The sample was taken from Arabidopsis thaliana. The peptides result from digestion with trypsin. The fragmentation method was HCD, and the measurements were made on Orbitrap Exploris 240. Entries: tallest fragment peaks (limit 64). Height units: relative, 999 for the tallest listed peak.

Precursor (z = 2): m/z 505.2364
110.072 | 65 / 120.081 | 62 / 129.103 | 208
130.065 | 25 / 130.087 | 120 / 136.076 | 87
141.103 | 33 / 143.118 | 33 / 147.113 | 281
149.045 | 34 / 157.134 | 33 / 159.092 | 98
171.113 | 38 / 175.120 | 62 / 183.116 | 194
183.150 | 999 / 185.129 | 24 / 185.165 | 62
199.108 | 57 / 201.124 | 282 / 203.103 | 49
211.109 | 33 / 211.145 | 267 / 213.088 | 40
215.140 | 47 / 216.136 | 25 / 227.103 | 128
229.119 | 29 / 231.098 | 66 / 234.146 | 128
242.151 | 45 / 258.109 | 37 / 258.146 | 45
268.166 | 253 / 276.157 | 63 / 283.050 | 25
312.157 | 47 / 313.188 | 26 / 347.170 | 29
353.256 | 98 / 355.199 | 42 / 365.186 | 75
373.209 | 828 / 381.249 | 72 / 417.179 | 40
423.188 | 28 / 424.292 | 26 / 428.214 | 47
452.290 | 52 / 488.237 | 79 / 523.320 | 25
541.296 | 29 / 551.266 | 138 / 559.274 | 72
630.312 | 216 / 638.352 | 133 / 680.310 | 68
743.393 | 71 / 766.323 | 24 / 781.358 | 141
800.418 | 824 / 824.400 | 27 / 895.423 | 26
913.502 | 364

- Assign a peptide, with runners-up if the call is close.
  {"EVTEWMSK": "firm, 99%"}

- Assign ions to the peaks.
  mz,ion
129.103,y1-H2O
130.087,y1-NH3
147.113,y1
159.092,immonium W
201.124,a2
211.109,b2-H2O
216.136,y2-H2O
229.119,b2
234.146,y2
312.157,b3-H2O
365.186,y3
551.266,y4
680.310,y5
781.358,y6